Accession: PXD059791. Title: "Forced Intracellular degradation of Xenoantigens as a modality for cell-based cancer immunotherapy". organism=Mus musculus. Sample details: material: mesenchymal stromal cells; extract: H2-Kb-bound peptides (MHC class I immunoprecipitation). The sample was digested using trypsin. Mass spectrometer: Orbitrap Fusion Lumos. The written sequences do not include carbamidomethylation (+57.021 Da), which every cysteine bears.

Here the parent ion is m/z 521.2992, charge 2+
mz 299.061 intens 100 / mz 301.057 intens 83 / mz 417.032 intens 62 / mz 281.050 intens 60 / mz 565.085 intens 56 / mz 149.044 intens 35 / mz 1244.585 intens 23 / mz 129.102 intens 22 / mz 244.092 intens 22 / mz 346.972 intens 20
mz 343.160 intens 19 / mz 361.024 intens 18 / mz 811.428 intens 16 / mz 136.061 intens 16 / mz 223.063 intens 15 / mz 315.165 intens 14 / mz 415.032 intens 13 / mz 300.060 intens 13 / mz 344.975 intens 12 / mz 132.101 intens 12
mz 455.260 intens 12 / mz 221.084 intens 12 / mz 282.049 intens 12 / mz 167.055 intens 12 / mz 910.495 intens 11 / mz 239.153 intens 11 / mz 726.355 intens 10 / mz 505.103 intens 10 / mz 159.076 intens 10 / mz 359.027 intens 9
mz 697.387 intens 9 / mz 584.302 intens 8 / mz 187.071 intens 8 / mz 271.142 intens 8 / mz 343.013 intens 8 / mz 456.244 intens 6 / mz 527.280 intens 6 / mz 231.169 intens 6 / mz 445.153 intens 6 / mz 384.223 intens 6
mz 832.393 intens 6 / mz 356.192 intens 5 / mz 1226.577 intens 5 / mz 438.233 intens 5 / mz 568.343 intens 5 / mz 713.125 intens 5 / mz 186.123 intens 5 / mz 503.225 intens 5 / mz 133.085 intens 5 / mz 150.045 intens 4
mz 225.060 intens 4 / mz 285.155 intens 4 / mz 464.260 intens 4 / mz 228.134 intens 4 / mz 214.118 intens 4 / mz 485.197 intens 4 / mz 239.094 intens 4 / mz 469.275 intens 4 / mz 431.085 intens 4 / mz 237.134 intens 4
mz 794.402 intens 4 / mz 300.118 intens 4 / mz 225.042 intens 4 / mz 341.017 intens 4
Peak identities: {"132.101": "y(1) +L", "231.169": "y(2) +V", "187.071": "b(2) +DA", "244.092": "b(3) +G", "343.160": "b(4) +V", "456.244": "b(5) +I", "527.280": "b(6) +A", "584.302": "b(7) +G", "697.387": "b(8) +L", "811.428": "b(9) +N", "910.495": "b(10) +V", "438.233": "b(5)-H2O", "794.402": "b(9)-NH3", "159.076": "a(2)", "315.165": "a(4)"}
Proposed peptides:
1. DAGVIAGLNVL: 0.99
Chemical formula: C46H80N12O15 | Monoisotopic mass: 1040.5866 Da | Explained intensity: 17% | Backbone bonds with an ion: 9 of 10 | Stretches of unproven order: D1-A2